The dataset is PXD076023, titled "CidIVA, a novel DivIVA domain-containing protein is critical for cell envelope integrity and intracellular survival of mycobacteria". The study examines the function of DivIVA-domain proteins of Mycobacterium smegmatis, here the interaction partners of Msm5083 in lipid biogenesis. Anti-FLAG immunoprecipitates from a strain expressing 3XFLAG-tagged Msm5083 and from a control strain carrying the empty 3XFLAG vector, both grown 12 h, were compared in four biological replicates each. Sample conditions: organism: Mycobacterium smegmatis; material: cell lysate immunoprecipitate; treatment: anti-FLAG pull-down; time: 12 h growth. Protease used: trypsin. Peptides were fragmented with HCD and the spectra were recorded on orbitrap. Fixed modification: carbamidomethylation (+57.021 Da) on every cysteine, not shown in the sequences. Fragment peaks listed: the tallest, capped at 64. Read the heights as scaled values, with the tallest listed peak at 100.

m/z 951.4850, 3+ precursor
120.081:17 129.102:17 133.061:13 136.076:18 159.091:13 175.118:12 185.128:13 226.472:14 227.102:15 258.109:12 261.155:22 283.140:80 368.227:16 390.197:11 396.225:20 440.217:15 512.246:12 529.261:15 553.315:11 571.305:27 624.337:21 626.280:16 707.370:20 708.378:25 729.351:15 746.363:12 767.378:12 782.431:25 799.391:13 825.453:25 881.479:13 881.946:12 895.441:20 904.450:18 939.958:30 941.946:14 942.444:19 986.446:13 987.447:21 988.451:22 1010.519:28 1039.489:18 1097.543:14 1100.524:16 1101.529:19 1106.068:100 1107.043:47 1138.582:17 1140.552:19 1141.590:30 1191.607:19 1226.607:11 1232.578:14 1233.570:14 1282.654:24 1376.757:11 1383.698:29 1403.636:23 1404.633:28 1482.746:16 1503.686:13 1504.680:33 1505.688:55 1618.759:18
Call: LASEAGLPDGVFNVVTGSGAEVGTALAGHR - fairly high
Modified residues: none
Elemental formula: C123H198N36O42
Calculated mass: 2851.4464 Da
Precursor error: -4.6 ppm
Backbone bonds with an ion: 12 of 29
Observed mass: 2851.433 Da
Residues the ladder does not order: L1-A2, S3-G6, P8-V11, F12-V14, G17-S18, G19-E21, G23-A25, L26-H29
Explained peaks:
120.081 17 imm F
129.102 17 ?
133.061 13 ?
136.076 18 ?
159.091 13 ?
175.118 12 y1
185.128 13 b2
226.472 14 ?
227.102 15 ?
258.109 12 internal EAG
261.155 22 ?
283.140 80 ?
368.227 16 ?
390.197 11 ?
396.225 20 ?
440.217 15 ?
512.246 12 ?
529.261 15 b6
553.315 11 y5
571.305 27 ?
624.337 21 b7-H2O
626.280 16 ?
707.370 20 ?
708.378 25 y7-NH3
729.351 15 ?
746.363 12 ?
767.378 12 ?
782.431 25 y8
799.391 13 ?
825.453 25 ?
881.479 13 y9
881.946 12 ?
895.441 20 ?
904.450 18 ?
939.958 30 ?
941.946 14 ?
942.444 19 ?
986.446 13 ?
987.447 21 ?
988.451 22 ?
1010.519 28 b11
1039.489 18 ?
1097.543 14 y23-NH3 2+
1100.524 16 ?
1101.529 19 ?
1106.068 100 y23 2+
1107.043 47 ?
1138.582 17 y12
1140.552 19 ?
1141.590 30 ?
1191.607 19 ?
1226.607 11 ?
1232.578 14 ?
1233.570 14 ?
1282.654 24 y14
1376.757 11 ?
1383.698 29 y15
1403.636 23 ?
1404.633 28 ?
1482.746 16 y16
1503.686 13 ?
1504.680 33 ?
1505.688 55 ?
1618.759 18 ?